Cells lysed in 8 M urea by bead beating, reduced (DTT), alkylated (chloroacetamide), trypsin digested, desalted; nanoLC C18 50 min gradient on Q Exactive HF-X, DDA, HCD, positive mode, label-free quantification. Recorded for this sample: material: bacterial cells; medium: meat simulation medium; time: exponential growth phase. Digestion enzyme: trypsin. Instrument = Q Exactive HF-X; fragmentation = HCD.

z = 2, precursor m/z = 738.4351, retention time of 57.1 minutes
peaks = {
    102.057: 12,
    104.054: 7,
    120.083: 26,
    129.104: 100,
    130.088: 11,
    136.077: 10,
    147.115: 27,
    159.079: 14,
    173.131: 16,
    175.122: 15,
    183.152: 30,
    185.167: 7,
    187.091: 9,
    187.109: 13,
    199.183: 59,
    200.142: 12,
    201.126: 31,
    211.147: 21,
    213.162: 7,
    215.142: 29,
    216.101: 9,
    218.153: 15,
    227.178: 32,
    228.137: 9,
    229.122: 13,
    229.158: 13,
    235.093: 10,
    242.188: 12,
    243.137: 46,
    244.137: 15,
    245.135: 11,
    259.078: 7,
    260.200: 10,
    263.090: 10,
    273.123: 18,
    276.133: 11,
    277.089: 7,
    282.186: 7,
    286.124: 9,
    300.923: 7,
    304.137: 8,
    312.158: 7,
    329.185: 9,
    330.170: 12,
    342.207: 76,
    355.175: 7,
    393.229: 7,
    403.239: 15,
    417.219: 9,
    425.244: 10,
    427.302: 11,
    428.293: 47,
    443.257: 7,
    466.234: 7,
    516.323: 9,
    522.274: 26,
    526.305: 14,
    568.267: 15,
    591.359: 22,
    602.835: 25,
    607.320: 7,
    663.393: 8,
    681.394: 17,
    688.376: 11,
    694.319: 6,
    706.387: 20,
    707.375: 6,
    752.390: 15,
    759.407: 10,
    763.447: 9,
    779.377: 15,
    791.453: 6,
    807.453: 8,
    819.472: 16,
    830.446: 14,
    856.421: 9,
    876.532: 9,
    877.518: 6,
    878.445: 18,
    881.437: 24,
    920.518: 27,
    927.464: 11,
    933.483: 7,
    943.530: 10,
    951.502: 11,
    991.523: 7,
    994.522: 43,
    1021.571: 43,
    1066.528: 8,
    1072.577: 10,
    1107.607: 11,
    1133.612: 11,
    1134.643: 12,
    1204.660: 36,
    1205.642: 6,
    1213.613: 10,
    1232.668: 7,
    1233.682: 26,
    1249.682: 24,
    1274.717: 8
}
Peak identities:
  129.104 y1-H2O
  130.088 y1-NH3
  136.077 imm. Y
  147.115 y1
  199.183 a2
  200.142 y2-H2O
  201.126 y2-NH3
  218.153 y2
  227.178 b2
  282.186 internal PIA
  312.158 internal DIT-H2O
  330.170 internal DIT
  342.207 b3
  428.293 y4
  443.257 internal LDIT
  591.359 y5
  688.376 y6-H2O
  706.387 y6
  819.472 y7
  920.518 y8
  1021.571 y9
  1232.668 y11-NH3
  1249.682 y11
Interpretation: LLDITTIDYPIAK
Reliability: 99%
PTMs: none
Molecular formula: C69H114N14O21
Calculated mass: 1474.8283 Da
Cleavages seen: 10 of 12
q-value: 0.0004
Source protein: LacI family DNA-binding transcriptional regulator (RAK27_02725, A0AAW9JSM3)
Protein's organism: Carnobacterium maltaromaticum
Observed mass: 1474.856 Da
Likely also present: TGNPILEAIYEEK [z=2] - b2 159.079, b3 273.123, y4 568.267, y6 752.390, y7 881.437, y8 994.522, b10 1072.577, y9 1107.607, y10 1204.660